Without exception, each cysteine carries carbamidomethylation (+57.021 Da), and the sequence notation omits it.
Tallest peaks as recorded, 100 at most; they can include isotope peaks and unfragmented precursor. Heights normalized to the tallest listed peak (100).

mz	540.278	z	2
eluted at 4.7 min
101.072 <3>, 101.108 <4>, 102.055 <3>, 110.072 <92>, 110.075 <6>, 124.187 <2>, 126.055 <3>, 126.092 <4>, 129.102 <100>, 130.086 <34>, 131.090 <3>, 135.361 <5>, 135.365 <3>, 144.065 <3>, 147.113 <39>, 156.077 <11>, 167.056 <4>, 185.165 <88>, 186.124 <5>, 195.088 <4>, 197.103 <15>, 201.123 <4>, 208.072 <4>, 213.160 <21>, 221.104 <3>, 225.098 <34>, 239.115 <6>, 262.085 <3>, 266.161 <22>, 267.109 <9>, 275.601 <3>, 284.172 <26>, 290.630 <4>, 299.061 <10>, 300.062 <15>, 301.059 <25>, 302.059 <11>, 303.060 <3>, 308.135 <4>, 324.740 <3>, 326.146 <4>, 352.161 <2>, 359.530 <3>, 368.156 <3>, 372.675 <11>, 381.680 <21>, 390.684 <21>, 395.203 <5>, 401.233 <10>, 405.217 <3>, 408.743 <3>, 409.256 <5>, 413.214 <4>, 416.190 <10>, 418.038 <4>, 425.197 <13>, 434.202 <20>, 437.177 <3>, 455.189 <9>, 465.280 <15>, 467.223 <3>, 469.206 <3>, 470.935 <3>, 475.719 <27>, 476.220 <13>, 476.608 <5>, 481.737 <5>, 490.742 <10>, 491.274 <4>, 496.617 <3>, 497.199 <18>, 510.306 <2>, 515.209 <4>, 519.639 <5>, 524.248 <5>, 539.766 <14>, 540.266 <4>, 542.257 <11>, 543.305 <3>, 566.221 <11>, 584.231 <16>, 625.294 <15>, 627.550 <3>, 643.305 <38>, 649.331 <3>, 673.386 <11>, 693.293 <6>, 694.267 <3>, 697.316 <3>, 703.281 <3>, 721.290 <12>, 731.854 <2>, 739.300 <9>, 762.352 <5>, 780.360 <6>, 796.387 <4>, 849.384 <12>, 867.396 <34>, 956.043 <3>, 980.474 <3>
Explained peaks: 147.113 is y1 +K; 284.172 is y2 +H; 413.214 is y3 +E; 542.257 is y4 +E; 643.305 is y5 +T; 780.360 is y6 +H; 390.684 is y6(2+); 867.396 is y7 +S; 434.202 is y7(2+); 980.474 is y8 +L; 490.742 is y8(2+); 213.160 is b2 +VL; 796.387 is b7; 467.223 is b8(2+) +H; 129.102 is y1-H2O; 130.086 is y1-NH3; 266.161 is y2-H2O; 395.203 is y3-H2O; 524.248 is y4-H2O; 625.294 is y5-H2O; 762.352 is y6-H2O; 381.680 is y6-H2O(2+); 849.384 is y7-H2O; 425.197 is y7-H2O(2+); 481.737 is y8-H2O(2+); 649.331 is b6-H2O; 185.165 is a2; 197.103 is int SH-CO; 201.123 is int LS; 221.104 is int HT-H2O; 225.098 is int SH; 239.115 is int HT; 267.109 is int EH; 308.135 is int SHT-H2O; 326.146 is int SHT; 368.156 is int HTE; 455.189 is int SHTE; 497.199 is int HTEE; 101.108 is Imm-K; 102.055 is Imm-E; 110.072 is Imm-H; 131.090 is y1-NH3+i
Sequences that fit:
#1 VLSHTEEHK	firm, 99%
Modified residues: none
Share of listed intensity explained: 68%
Bond coverage: 8 of 8
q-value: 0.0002
Protein's organism: Mus musculus
Precursor neutral mass: 1078.541 Da

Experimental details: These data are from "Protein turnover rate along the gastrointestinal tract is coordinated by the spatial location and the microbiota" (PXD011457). The origin of the sample is Mus musculus. The sample: fraction: SAX fraction pH 11. Protein cleavage by trypsin. Dissociation method: HCD.